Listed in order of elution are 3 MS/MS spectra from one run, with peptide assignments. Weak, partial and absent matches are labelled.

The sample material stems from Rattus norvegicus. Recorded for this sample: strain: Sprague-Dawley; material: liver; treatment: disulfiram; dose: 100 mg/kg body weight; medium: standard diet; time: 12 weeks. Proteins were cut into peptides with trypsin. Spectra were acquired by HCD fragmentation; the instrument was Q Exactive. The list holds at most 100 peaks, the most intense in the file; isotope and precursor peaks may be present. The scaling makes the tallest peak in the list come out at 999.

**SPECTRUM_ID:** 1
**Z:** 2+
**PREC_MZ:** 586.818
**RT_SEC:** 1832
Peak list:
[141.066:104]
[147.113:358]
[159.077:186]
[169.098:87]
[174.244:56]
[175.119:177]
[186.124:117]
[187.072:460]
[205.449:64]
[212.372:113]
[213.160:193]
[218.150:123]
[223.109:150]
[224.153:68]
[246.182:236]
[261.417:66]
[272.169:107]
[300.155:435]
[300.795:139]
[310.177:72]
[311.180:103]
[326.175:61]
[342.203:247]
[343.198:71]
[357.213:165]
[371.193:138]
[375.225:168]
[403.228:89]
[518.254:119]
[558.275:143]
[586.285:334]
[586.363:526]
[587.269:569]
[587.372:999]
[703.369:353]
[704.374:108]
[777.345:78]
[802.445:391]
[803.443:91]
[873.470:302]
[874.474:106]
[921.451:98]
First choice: GELAVK[Carbamidomethyl]DANAK (prob. 75%)
Peaks accounted for: y1 = 147.113 | y2 = 218.150 | y4 = 403.228 | y5 = 518.254 | y6 = 703.369 | y7 = 802.445 | y8 = 873.470 | b2 = 187.072 | b3 = 300.155 | b4 = 371.193 | a2 = 159.077 | a4 = 343.198 | y6 M+1 = 704.374 | y7 M+1 = 803.443 | y8 M+1 = 874.474

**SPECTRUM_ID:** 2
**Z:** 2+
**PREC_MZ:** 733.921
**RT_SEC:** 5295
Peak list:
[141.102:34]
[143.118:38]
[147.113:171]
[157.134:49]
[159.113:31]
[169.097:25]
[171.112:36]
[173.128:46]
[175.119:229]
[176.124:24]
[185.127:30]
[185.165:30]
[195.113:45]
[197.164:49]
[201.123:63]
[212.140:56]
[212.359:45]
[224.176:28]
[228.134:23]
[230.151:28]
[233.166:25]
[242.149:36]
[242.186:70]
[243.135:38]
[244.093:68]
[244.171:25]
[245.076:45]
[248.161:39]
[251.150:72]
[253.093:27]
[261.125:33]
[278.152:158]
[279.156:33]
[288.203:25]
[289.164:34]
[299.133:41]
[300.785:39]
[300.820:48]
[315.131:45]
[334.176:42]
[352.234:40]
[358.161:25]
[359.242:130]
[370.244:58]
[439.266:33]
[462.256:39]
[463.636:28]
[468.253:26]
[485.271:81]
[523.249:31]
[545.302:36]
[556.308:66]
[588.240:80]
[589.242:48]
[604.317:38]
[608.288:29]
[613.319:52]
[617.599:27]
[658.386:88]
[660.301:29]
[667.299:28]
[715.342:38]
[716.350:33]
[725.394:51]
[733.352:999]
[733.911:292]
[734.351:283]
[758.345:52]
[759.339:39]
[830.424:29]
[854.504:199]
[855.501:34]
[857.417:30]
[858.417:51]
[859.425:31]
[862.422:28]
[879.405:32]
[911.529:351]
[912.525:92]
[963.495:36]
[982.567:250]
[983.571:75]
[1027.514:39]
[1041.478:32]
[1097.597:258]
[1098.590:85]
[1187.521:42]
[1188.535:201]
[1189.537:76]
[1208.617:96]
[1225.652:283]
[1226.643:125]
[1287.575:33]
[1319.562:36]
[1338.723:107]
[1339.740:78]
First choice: KIQDAGPVLADALR (prob. 99%)
Molecular formula: C64H111N19O20; Explained intensity: 38%; Termini: one end was not made by the enzyme
Peaks accounted for: y1 = 175.119 | y2 = 288.203 | y3 = 359.242 | y5 = 545.302 | y6 = 658.386 | y8 = 854.504 | y9 = 911.529 | y10 = 982.567 | y11 = 1097.597 | y12 = 1225.652 | y13 = 1338.723 | b2 = 242.186 | b3 = 370.244 | b4 = 485.271 | b5 = 556.308 | y12-NH3 = 1208.617 | y12-H2O^2 = 604.317 | b2-H2O = 224.176 | b3-H2O = 352.234 | internal LA-CO = 157.134 | internal LA = 185.127 | internal IQ = 242.149 | internal QD = 244.093 | internal QDA = 315.131 | y1 M+1 = 176.124 | y8 M+1 = 855.501 | y9 M+1 = 912.525 | y10 M+1 = 983.571

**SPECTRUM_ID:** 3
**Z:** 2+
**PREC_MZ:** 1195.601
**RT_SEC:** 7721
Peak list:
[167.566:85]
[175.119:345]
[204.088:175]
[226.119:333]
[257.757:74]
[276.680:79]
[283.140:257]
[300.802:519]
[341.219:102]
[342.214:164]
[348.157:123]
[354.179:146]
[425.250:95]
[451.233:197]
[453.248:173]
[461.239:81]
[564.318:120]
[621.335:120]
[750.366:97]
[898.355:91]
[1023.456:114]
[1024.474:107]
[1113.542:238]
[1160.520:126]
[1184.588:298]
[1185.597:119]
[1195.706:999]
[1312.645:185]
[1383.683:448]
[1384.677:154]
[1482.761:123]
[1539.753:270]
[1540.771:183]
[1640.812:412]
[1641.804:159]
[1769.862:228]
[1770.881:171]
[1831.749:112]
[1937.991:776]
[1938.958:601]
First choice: VAGPQPAQ[Deamidated]TGVAQASLGEYLFER (prob. 98%)
Molecular formula: C106H164N28O35; Explained intensity: 56%
Peaks accounted for: y1 = 175.119 | y3 = 451.233 | y4 = 564.318 | y9 = 1113.542 | y10 = 1184.588 | y11 = 1312.645 | y12 = 1383.683 | y13 = 1482.761 | y14 = 1539.753 | y15 = 1640.812 | y16 = 1769.862 | y18 = 1937.991 | b5 = 453.248 | b7 = 621.335 | b8 = 750.366 | a5 = 425.250 | internal PQ = 226.119 | internal GPQ = 283.140 | y10 M+1 = 1185.597 | y12 M+1 = 1384.677 | y15 M+1 = 1641.804